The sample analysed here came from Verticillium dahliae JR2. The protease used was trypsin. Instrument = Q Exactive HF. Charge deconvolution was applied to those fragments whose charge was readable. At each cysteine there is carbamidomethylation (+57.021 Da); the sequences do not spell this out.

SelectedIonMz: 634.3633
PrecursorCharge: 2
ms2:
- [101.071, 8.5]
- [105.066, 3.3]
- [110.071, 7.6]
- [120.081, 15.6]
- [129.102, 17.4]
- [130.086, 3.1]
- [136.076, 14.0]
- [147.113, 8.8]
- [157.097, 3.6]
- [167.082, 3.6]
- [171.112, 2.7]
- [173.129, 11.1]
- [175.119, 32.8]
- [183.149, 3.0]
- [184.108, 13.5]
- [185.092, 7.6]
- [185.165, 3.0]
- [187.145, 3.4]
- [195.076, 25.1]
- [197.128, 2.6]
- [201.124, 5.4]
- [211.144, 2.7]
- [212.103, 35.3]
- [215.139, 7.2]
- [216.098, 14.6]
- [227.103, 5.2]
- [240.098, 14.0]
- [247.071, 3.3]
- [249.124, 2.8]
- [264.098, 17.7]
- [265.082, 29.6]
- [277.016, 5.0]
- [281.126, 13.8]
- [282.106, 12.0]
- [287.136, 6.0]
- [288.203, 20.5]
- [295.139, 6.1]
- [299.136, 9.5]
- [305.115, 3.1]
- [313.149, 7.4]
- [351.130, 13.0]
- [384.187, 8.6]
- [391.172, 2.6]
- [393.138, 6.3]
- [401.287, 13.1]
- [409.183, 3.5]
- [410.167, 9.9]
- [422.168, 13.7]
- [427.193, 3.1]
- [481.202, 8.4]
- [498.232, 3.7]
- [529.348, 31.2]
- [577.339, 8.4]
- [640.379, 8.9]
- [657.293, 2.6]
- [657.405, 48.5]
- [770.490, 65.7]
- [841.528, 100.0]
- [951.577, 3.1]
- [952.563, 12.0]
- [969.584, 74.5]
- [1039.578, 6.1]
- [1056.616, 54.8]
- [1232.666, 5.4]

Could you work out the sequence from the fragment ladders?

The precursor is at m/z 634.3633, its charge is 2+, and its neutral mass is 1266.712 Da.

y ladder (C-terminus first), start = water + proton (19.018):
y1 175.119: +156.101 = R
y2 288.203: +113.084 = L/I
y3 401.287: +113.084 = L/I
y4 529.348: +128.061 = Q
y5 657.405: +128.057 = Q
y6 770.490: +113.085 = L/I
y7 841.528: +71.038 = A
y8 969.584: +128.056 = Q
y9 1056.616: +87.032 = S
Subtracting the last y ion from MH+: 211.10 = maybe N + P; order not shown

We read the b series from the N-terminus, starting from a proton (1.007):
b2 212.103: +211.096 = maybe N + P; order not shown
b3 299.136: +87.033 = S
b4 427.193: +128.057 = Q
b5 498.232: +71.039 = A

The steps fix [gap 211.096]SQALQQLLR, where a mass stands for residues that they leave open. Any L could be I.

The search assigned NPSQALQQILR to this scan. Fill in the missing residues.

211.096 Da is NP, whose residues add up to 211.096.
Calculated mass 1266.704 Da; observed 1266.712 Da.

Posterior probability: 90%
Labelled peaks:
ion	m/z
y(1)	175.119
y(2)	288.203
y(3)	401.287
y(4)	529.348
y(5)	657.405
y(6)	770.490
y(7)	841.528
y(8)	969.584
y(9)	1056.616
y(10)++	577.339
b(2)	212.103
b(3)	299.136
b(4)	427.193
b(5)	498.232
y(5)-NH3	640.379
y(8)-NH3	952.563
b(2)-NH3	195.076
b(3)-H2O	281.126
b(3)-NH3	282.106
b(4)-H2O	409.183
b(4)-NH3	410.167
b(5)-NH3	481.202
a(2)	184.108
internal-PS-CO	157.097
internal-PS-H2O	167.082
internal-PS	185.092
internal-SQ	216.098
internal-SQA	287.136
internal-PSQ-H2O	295.139
internal-PSQ	313.149
internal-PSQA	384.187
imm. Q	101.071